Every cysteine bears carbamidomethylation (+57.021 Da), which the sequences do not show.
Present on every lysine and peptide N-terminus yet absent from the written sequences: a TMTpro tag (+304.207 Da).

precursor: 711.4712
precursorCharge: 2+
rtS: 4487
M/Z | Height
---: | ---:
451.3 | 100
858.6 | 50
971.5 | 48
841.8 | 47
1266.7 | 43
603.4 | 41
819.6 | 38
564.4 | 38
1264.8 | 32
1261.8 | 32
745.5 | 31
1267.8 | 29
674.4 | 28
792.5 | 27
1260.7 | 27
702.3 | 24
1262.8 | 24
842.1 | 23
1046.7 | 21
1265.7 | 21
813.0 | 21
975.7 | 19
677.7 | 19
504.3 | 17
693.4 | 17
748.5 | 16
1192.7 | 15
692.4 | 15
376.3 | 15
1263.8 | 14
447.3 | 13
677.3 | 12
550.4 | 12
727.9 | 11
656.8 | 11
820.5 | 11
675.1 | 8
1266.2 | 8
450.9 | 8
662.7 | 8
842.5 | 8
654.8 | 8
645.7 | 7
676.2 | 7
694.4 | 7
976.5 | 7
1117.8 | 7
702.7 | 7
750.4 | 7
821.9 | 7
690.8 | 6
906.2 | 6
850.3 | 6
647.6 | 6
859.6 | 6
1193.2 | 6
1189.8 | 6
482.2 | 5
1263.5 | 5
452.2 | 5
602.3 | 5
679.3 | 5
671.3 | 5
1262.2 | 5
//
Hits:
- AAGVAALIK - very high
PTMs: only the fixed ones; Monoisotopic mass: 1420.9263 Da; Precursor error: +1.1 ppm; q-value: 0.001; Species: Streptomyces formicae
Labelled peaks: 376.3 = b1+ | 447.3 = b2+ | 451.3 = y1+ | 452.2 = y1+ iso1 | 504.3 = b3+ | 564.4 = y2+ | 603.4 = b4+ | 674.4 = b5+ | 677.7 = y3+ | 702.3 = prec-H2O++ | 745.5 = b6+ | 748.5 = y4+ | 819.6 = y5+ | 820.5 = y5+ iso1 | 858.6 = b7+ | 859.6 = b7+ iso1 | 971.5 = b8+ | 975.7 = y7+ | 976.5 = y7+ iso1 | 1046.7 = y8+

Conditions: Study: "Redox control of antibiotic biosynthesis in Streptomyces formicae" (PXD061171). Source organism: Streptomyces formicae. Conditions of this sample: material: whole-cell biomass; medium: SFM agar; time: 5 days growth. Protease used: trypsin. The measurements used Orbitrap Eclipse as the mass spectrometer and CID for fragmentation. The fragment scans are low resolution (about ±0.5 m/z).